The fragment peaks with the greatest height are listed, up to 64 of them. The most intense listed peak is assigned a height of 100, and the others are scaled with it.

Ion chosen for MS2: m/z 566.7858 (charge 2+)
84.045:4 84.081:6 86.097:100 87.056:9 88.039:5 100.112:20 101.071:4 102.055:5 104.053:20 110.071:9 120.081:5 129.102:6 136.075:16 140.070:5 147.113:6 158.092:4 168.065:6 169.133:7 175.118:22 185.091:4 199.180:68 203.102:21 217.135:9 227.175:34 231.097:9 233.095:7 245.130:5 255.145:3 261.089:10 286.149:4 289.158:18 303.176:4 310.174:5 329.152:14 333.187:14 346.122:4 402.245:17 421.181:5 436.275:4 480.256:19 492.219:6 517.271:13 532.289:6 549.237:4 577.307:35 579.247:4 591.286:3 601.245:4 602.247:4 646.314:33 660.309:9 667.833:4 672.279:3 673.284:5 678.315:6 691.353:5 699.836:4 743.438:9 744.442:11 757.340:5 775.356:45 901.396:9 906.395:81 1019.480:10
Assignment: LLMEEDVQR
Conf.: 99%
Lower-ranked matches: none
Chemical formula: C47H81N13O17S; Error: -2.1 ppm; Share of listed intensity explained: 59%; Bond coverage: 8 of 8; Protein's organism: Mus musculus
What each peak is: 84.05 immonium E-H2O | 86.10 immonium L/I | 88.04 immonium D | 101.07 immonium Q | 102.06 immonium E | 104.05 immonium M | 158.09 y1-NH3 | 175.12 y1 | 199.18 a2 | 217.14 int(LM-CO) | 227.18 b2 | 233.10 int(ME-CO) | 245.13 int(LM) | 261.09 int(ME) | 286.15 y2-NH3 | 303.18 y2 | 402.25 y3 | 517.27 y4 | 646.31 y5 | 757.34 y6-H2O | 775.36 y6 | 906.40 y7 | 1019.48 y8
Probable co-eluting peptide: VPGHEASVDDNPFGTR, charge 3, m/z 566.60; its peaks: 333.19 y3 | 480.26 y4 | 577.31 y5 | 591.29 b6 | 678.32 b7 | 691.35 y6

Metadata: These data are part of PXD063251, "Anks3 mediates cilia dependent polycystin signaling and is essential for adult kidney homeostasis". This one is from Mus musculus. Recorded for this sample: strain: Pkd1 flox/flox; Pax8rtTA; TetOCre; material: primary kidney cell culture; extract: anti-Anks3 immunoprecipitate, 75 kDa gel band. The digest was prepared with trypsin. Spectrometer: Q Exactive Plus.